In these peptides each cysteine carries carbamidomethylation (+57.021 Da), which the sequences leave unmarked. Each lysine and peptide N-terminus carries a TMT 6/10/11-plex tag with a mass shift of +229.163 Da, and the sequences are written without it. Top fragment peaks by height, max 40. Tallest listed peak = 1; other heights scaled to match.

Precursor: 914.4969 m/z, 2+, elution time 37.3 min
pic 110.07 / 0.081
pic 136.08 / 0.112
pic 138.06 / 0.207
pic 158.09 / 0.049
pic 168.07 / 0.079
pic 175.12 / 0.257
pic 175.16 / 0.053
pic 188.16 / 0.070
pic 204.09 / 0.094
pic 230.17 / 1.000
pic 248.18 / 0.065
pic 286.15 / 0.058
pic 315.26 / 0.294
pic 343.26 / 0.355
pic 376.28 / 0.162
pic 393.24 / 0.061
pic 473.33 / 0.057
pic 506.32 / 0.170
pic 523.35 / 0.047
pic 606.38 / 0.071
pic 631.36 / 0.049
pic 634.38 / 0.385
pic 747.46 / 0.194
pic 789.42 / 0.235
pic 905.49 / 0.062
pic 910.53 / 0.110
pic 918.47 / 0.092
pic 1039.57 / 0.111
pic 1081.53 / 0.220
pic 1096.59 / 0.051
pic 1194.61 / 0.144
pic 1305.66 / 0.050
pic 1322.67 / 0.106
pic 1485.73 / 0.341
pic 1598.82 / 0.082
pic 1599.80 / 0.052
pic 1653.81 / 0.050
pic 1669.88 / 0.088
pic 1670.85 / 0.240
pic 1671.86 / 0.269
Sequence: IYQIYEGTSQIQR (prob. 99%)
Chemical formula: C79[13C]4H131N20[15N]O25 | Precursor mass error: +3.4 ppm | Matched intensity: 72% | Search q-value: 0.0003 | Protein: Medium-chain specific acyl-CoA dehydrogenase, mitochondrial (ACADM, P11310) | Residues: 396-408 | Protein's organism: Homo sapiens | Measured neutral mass: 1826.979 Da
Fragment annotation:
ion	m/z
y1	175.12
y5	631.36
y7	789.42
y8	918.47
y9	1081.53
y10	1194.61
y11	1322.67
y12	1485.73
b1	343.26
b2	506.32
b3	634.38
b4	747.46
b5	910.53
b6	1039.57
b7	1096.59
y1-17	158.09
y2-17	286.15
y11-17	1305.66
a1	315.26
a3	606.38
precursor-18(2+)	905.49
immonium Y	136.08
intact tag	230.17

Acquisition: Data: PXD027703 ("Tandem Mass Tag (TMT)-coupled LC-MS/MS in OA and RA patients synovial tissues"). The material is from Homo sapiens. Experimental condition: run type: fraction series; material: synovial tissue; mixed groups: rheumatoid arthritis pools and osteoarthritis pools; extract: high pH reversed-phase peptide fraction. For digestion, trypsin was used. Instrument and fragmentation method: Q Exactive, HCD.